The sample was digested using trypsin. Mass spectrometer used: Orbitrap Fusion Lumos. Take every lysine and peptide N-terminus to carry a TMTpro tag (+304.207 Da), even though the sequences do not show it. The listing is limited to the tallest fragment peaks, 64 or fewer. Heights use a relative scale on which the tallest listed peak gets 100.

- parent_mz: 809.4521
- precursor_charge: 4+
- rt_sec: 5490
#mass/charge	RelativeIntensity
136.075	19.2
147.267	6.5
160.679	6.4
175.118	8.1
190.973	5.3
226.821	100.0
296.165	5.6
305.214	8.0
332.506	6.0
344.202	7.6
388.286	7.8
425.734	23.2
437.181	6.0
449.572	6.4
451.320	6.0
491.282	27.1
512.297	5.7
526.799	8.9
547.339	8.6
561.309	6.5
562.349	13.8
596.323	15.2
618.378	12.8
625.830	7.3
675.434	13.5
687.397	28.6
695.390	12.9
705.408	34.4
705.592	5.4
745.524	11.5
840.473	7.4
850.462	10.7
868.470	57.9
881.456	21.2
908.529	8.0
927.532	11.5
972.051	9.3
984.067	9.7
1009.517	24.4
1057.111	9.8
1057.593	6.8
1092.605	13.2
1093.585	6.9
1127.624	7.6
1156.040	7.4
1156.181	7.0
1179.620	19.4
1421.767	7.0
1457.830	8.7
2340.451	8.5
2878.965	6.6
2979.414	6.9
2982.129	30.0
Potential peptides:
- EIASYLASELKELGIQADVANVHR (99%)
PTMs: only the fixed ones
Elemental formula: C131[13C]14H238N34[15N]4O44
Calculated mass: 3233.7905 Da
Precursor mass error: -3.5 ppm
Matched intensity: 49%
Bond coverage: 15 of 23
Identified fragments: Y immonium (136.075); y1 (175.118); intact tag (305.214); b2 (547.339); internal-KE (562.349); y5 (596.323); b3 (618.378); internal-ELK (675.434); b4-H2O (687.397); y6 (695.390); b4 (705.408); a5 (840.473); b5-H2O (850.462); b5 (868.470); y8 (881.456); y14++ (927.532); b12++ (972.051); y15++ (984.067); y9 (1009.517); b14++ (1057.111); y18++ (1127.624); y11 (1179.620)